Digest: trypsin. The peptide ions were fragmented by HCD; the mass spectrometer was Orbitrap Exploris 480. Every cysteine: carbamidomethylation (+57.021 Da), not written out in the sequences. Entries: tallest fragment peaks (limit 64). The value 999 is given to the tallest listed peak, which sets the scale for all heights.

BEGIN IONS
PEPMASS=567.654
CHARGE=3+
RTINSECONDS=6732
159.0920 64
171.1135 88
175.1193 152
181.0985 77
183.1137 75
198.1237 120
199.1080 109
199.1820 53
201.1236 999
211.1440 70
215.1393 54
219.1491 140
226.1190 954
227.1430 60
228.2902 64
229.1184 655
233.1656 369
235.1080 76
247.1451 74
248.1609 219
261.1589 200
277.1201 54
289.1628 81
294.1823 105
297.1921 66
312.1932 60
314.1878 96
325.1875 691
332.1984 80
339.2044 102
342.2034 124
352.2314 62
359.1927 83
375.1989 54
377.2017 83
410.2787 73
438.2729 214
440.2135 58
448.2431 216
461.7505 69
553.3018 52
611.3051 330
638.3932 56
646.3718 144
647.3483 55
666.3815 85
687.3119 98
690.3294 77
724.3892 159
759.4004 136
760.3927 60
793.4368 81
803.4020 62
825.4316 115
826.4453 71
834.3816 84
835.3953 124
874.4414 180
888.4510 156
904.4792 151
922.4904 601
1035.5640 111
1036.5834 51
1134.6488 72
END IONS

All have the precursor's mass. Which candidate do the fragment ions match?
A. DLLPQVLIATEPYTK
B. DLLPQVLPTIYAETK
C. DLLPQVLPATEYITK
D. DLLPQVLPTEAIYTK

B
Per candidate, the matched b and y ions number 8 for A, 13 for B, 9 for C and 10 for D.

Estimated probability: 0.99
Peak assignments:
internal-PT-CO: 171.1135
internal-PT-H2O: 181.0985
internal-PQ-CO: 198.1237
internal-PT: 199.1080
a2: 201.1236
internal-LP: 211.1440
internal-TI: 215.1393
internal-PQ: 226.1190
b2: 229.1184
internal-YA: 235.1080
y2: 248.1609
internal-LPT-H2O: 294.1823
internal-LPT: 312.1932
internal-PQV: 325.1875
internal-LPQ: 339.2044
b3: 342.2034
y3-H2O: 359.1927
y3: 377.2017
internal-LPQV: 438.2729
y4: 448.2431
y8^2: 461.7505
y5: 611.3051
a6: 638.3932
b6: 666.3815
y6: 724.3892
y7: 825.4316
y8-H2O: 904.4792
y8: 922.4904
y9: 1035.5640
y10: 1134.6488